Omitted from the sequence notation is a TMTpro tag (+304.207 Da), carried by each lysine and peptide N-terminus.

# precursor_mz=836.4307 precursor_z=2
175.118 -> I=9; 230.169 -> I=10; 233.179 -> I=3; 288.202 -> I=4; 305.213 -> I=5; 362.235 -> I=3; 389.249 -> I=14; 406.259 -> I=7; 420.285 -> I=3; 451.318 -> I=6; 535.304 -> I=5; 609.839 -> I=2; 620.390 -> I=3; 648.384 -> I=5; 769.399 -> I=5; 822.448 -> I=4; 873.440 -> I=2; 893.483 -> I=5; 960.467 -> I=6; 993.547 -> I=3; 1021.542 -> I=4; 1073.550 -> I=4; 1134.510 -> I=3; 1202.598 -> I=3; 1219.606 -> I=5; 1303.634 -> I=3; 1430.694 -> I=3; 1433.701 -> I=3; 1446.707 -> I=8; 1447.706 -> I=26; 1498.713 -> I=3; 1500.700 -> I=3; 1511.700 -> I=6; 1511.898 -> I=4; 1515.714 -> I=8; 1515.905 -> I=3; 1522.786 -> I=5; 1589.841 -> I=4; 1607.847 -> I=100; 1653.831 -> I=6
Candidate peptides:
1) TEISSAQM(+15.99)DTIR [99%]
Molecular formula: C62[13C]7H119N17[15N]2O26S; Matched intensity: 29%; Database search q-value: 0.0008; From protein: SH2 domain-containing protein 4A (Sh2d4a, Q9D7V1); Residues whose order the peaks leave open: M8-D9
Ion assignments: 175.118 y1, 288.202 y2, 305.213 whole tag, 389.249 y3, 406.259 b1, 535.304 b2, 620.390 a3, 648.384 b3, 822.448 b5, 873.440 y8-CH4SO, 893.483 b6, 960.467 y9-CH4SO, 993.547 a7, 1021.542 b7, 1073.550 y10-CH4SO, 1202.598 y11-CH4SO, 1219.606 b9-CH4SO

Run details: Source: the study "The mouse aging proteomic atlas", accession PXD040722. The material is from Mus musculus. Sample conditions: strain: C57BL/6J; genotype: wild type; mixed in run: ages 6, 15, 24 and 30 months. Protease: trypsin. Analysis was carried out on Orbitrap Fusion Lumos.